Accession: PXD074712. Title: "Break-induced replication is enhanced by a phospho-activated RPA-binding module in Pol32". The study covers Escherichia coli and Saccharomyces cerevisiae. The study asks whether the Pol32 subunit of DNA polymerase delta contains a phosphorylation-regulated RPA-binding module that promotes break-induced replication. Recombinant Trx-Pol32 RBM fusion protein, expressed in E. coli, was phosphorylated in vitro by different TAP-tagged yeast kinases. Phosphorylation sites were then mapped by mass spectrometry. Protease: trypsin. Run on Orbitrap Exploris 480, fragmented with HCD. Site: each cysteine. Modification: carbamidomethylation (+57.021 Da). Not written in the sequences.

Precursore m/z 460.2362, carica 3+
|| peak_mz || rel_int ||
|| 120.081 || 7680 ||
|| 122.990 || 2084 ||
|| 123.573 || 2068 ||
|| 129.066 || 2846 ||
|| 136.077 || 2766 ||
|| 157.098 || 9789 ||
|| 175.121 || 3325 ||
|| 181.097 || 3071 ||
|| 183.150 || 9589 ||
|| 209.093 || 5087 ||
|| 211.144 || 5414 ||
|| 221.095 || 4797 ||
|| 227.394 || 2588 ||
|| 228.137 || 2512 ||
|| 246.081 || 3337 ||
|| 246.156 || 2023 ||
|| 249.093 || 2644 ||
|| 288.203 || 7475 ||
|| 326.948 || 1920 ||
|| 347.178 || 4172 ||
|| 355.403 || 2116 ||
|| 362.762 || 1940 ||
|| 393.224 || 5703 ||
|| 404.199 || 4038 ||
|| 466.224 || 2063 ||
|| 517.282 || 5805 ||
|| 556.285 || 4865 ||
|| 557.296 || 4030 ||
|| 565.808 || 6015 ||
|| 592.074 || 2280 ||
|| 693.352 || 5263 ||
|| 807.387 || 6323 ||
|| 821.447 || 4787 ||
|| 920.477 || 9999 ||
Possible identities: {"M[Oxidation]TPILNHYFAR": 0.99}
Molecular formula: C63H95N17O16S
Intensity explained: 64%
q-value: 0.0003
Protein: Arylamine N-acetyltransferase (nhoA, P77567)
Location: 1-11
Order not fixed by the main ion series: M1-T2
Interpreted peaks:
120.08	immonium F
136.08	immonium Y
175.12	y1
183.15	internal PI-28
211.14	internal PI
221.10	a2
228.14	internal LN
246.16	y2
249.09	b2
347.18	y5^2
393.22	y3
404.20	y6^2
517.28	y8^2
556.29	y4
557.30	y9-17^2
565.81	y9^2
693.35	y5
807.39	y6
920.48	y7